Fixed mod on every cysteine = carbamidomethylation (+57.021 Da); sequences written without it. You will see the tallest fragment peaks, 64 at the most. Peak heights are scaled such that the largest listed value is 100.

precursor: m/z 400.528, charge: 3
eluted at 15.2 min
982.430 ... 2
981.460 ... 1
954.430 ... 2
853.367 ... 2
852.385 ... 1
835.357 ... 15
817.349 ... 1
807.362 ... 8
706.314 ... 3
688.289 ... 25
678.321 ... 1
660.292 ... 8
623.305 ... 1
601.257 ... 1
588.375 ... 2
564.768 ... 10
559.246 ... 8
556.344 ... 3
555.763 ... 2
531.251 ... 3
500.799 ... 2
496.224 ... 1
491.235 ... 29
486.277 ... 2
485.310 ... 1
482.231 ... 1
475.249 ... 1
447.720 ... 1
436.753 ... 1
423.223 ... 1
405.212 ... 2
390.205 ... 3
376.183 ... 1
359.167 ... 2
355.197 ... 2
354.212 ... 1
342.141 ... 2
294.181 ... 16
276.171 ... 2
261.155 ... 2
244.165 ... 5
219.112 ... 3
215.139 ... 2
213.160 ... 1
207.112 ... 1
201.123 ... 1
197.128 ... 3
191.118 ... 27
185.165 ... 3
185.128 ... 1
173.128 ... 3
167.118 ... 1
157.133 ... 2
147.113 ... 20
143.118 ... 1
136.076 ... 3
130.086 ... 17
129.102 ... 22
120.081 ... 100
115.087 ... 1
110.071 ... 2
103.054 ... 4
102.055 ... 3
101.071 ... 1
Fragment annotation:
m/z 120.081: immonium F
m/z 491.235: y8^2
m/z 191.118: a2
m/z 129.102: y1-18
m/z 147.113: y1
m/z 130.086: y1-17
m/z 294.181: y2
m/z 564.768: y9^2
m/z 390.205: y6^2
m/z 102.055: immonium E
m/z 219.112: b2
m/z 359.167: int. SDR
m/z 555.763: y9-18^2
m/z 276.171: y2-18
m/z 405.212: y3-18
m/z 447.720: y7^2
m/z 623.305: y5
m/z 423.223: y3
m/z 482.231: y8-18^2
m/z 981.460: y8
Top candidate: AFSDRAEEFK
Estimated probability: 99%
Formula: C53H78N14O18 | Bonds covered: 8 of 9 | Protein's organism: Homo sapiens | Precursor neutral mass: 1198.562 Da

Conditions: Species sampled: Homo sapiens. Sample conditions: method: Q Exactive, LC-MS/MS. Peptide fragmentation: HCD.